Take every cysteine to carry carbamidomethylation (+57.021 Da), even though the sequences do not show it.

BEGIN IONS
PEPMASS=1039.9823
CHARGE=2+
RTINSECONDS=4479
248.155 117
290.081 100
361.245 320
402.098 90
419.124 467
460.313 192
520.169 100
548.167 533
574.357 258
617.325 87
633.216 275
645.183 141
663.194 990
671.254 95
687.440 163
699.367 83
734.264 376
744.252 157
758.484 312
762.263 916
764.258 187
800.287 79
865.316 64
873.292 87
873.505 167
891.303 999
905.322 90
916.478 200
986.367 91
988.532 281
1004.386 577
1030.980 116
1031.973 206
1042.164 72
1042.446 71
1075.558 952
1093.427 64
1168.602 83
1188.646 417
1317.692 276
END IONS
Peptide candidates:
1. CEEEDVEISDDALNVLTK, probability 99%
Calculated mass: 2077.9361 Da; Precursor error: +6.7 ppm; Share of listed intensity explained: 82%; Cleavages seen: 14 of 17; Residues whose order the peaks leave open: C1-E2, L16-K18
Interpreted peaks: 361.25 y3, 460.31 y4, 574.36 y5, 687.44 y6, 758.48 y7, 873.51 y8, 988.53 y9, 1075.56 y10, 1188.65 y11, 1317.69 y12, 290.08 b2, 419.12 b3, 548.17 b4, 663.19 b5, 762.26 b6, 891.30 b7, 1004.39 b8, 645.18 b5-H2O, 744.25 b6-H2O, 873.29 b7-H2O, 520.17 a4, 734.26 a6, 1030.98 prec-H2O++

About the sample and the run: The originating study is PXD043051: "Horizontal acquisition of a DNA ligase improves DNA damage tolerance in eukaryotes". Organism(s): Adineta vaga. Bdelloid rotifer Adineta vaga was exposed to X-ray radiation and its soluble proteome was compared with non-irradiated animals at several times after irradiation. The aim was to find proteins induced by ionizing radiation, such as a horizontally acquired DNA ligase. Recorded for this sample: material: whole animal soluble protein extract. The protease used was trypsin. Measurements were performed with timsTOF Pro as the instrument.